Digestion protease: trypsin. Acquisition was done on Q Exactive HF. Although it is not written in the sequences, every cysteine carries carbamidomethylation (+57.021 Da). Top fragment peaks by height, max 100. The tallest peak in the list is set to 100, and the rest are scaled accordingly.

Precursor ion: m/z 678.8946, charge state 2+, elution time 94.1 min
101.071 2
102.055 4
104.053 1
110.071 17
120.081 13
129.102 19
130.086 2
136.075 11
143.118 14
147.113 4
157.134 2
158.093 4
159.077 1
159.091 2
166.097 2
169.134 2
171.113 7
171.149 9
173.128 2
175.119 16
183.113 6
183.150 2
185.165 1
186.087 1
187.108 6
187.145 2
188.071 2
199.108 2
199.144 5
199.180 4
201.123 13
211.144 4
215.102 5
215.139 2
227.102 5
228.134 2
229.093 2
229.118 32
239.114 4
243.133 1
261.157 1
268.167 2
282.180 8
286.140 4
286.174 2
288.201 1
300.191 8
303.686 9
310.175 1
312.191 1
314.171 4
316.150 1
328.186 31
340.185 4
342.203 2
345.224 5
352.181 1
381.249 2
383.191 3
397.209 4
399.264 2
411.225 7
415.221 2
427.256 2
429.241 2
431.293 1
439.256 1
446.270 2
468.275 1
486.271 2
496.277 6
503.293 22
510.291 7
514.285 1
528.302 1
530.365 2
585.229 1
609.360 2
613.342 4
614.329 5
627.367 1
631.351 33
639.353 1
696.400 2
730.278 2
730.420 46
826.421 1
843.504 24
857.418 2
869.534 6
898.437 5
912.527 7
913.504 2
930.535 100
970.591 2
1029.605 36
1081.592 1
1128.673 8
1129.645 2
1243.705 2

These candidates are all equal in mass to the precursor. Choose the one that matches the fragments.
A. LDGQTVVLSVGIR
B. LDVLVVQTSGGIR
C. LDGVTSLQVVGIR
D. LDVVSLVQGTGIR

Which one? D, LDVVSLVQGTGIR. The b and y ion matches total 8 for A, 8 for B, 8 for C and 17 for D.

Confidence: very strong
Fragment matches: y1 = 175.119; y2 = 288.201; y3 = 345.224; y4 = 446.270; y5 = 503.293; y6 = 631.351; y7 = 730.420; y8 = 843.504; y9 = 930.535; y10 = 1029.605; y11 = 1128.673; y12 = 1243.705; b2 = 229.118; b3 = 328.186; b4 = 427.256; b5 = 514.285; b6 = 627.367; y1-17 = 158.093; y4-17 = 429.241; y5-17 = 486.271; y6-18 = 613.342; y6-17 = 614.329; y9-18 = 912.527; y9-17 = 913.504; b3-18 = 310.175; b5-18 = 496.277; b6-18 = 609.360; a2 = 201.123; a3 = 300.191; GI-28 internal = 143.118; GT internal = 159.077; GI internal = 171.113; VV-28 internal = 171.149; QG internal = 186.087; VS internal = 187.108; VV internal = 199.144; DV internal = 215.102; VQ internal = 228.134; VVS-18 internal = 268.167; VVS internal = 286.174; DVV internal = 314.171; immonium Q = 101.071